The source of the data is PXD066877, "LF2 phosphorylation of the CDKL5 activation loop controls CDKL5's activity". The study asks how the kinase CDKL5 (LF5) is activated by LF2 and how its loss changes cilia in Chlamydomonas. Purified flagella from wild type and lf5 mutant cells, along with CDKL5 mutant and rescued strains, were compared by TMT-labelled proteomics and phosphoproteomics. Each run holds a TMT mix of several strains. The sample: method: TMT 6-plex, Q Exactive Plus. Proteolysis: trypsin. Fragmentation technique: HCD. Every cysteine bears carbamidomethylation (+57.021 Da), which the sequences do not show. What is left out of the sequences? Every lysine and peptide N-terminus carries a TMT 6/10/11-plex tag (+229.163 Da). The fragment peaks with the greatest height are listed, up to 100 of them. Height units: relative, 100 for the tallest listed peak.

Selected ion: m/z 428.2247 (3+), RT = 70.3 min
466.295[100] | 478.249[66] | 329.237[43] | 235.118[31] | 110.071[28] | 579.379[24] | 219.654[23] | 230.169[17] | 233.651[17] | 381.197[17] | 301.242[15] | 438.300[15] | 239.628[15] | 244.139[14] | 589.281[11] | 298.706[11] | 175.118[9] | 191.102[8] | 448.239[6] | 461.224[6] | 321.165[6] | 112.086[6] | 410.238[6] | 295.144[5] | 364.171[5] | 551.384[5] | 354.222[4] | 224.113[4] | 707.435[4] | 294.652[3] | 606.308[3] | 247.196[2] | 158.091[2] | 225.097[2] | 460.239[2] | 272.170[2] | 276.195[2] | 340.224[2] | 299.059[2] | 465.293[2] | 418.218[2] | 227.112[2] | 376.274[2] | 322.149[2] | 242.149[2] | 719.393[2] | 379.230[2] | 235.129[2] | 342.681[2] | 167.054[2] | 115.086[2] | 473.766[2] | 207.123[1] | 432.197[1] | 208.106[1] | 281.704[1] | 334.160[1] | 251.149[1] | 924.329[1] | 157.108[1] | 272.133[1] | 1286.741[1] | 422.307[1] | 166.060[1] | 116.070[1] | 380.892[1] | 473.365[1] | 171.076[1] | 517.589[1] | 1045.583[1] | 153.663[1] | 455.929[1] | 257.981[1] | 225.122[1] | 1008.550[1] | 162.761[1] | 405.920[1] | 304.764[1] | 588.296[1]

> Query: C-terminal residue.
R, that is, arginine.

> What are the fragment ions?
y1: 175.118
b1: 329.237
b2: 466.295
b2++: 233.651
b3: 579.379
b4: 707.435
b4++: 354.222
y1-H2O: 157.108
y1-NH3: 158.091
y2-H3PO4: 244.139
y3-H3PO4: 381.197
y3-H3PO4++: 191.102
y4-H3PO4: 478.249
y4-H3PO4++: 239.628
y5-H3PO4: 606.308
y6-H3PO4: 719.393
a1: 301.242
a2: 438.300
a3: 551.384
int(PH-CO): 207.123
int(PH): 235.118
int(LQ): 242.149
int(HL): 251.149
imm(H): 110.071
imm(R-NH3): 112.086
whole tag: 230.169

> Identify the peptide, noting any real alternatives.
VHLQPHS[Phospho]R (confidence 99%)

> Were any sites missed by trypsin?
None.